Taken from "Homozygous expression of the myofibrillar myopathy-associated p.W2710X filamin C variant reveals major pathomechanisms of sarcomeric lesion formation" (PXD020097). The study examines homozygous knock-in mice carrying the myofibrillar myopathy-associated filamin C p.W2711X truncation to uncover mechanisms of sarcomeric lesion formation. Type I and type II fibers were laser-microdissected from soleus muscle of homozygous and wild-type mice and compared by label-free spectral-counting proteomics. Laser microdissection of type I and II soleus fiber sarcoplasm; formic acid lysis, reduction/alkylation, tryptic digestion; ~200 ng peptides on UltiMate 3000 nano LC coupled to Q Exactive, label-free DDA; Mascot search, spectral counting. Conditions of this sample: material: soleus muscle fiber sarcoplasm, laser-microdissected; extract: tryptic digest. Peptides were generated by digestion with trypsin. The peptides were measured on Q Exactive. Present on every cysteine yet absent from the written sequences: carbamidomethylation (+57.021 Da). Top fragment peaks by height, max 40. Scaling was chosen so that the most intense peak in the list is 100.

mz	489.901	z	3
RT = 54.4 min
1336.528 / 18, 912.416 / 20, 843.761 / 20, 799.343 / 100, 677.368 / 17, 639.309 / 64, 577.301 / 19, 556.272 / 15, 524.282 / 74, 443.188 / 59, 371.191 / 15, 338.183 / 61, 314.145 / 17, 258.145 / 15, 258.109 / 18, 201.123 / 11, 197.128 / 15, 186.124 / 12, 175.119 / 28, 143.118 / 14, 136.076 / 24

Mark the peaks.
[(175.119, "y1 +R"), (338.183, "y2 +Y"), (524.282, "y4 +SV"), (639.309, "y5 +D"), (799.343, "y6 +C"), (912.416, "y7 +L"), (314.145, "b3 +NAQ"), (443.188, "b4 +E"), (556.272, "b5 +I"), (258.109, "int QE"), (371.191, "int QEI"), (136.076, "Imm-Y")]

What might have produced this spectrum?
1) NAQEILCDSVYR | confident, 99%

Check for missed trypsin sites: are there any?
The peptide contains none.

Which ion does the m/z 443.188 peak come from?
The ion b4 gives the peak at m/z 443.188; it corresponds to the first 4 residues (NAQE), charge 1+.

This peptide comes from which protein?
Nebulin (Neb, A0A571BF58), residues 4619 to 4630.

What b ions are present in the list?
b3, b4 and b5.